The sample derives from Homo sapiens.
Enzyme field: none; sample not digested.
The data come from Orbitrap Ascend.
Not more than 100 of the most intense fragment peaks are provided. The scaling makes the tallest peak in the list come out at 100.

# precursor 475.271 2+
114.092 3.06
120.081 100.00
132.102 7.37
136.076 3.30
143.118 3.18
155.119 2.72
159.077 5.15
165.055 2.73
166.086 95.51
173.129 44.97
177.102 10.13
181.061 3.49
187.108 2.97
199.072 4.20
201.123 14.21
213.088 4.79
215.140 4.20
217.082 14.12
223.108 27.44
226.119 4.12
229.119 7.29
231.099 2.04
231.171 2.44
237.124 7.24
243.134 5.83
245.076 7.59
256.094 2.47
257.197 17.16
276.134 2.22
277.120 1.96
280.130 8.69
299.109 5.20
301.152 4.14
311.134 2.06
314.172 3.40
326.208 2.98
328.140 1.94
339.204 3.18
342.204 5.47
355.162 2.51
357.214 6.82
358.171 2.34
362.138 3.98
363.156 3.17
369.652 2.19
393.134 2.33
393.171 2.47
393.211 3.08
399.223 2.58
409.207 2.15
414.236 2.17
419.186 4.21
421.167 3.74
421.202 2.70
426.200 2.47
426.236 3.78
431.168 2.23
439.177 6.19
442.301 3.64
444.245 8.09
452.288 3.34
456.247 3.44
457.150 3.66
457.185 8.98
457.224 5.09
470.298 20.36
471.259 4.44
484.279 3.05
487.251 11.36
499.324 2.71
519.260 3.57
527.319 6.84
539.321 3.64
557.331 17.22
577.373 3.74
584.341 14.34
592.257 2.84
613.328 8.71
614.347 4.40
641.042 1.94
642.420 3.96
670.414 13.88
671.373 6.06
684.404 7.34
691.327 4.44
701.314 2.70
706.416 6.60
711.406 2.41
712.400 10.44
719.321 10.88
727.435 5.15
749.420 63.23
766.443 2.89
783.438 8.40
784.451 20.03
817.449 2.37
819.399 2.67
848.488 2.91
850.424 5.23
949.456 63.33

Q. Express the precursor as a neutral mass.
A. From (m/z − 1.00728) × 2 we get 948.527 Da.

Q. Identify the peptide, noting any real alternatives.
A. TVKDLIGGF
Conf.: firm

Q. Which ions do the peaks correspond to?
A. imm. F at 120.081; y1 at 166.086; y7 at 749.420; a2 at 173.129; y2 at 223.108; internal-KDLI at 470.298; b8 at 784.451; b5 at 557.331; b2 at 201.123; b6 at 670.414; y3 at 280.130; b4 at 444.245; internal-DL at 229.119; internal-KDL at 357.214; internal-DLI at 342.204; b7 at 727.435; a6 at 642.420; b4-H2O at 426.236; b5-H2O at 539.321; y4 at 393.211; y8 at 848.488; b8-H2O at 766.443; internal-DLIG at 399.223

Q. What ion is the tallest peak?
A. The ion observed at m/z 120.081 is imm. F. It represents the immonium ion of phenylalanine.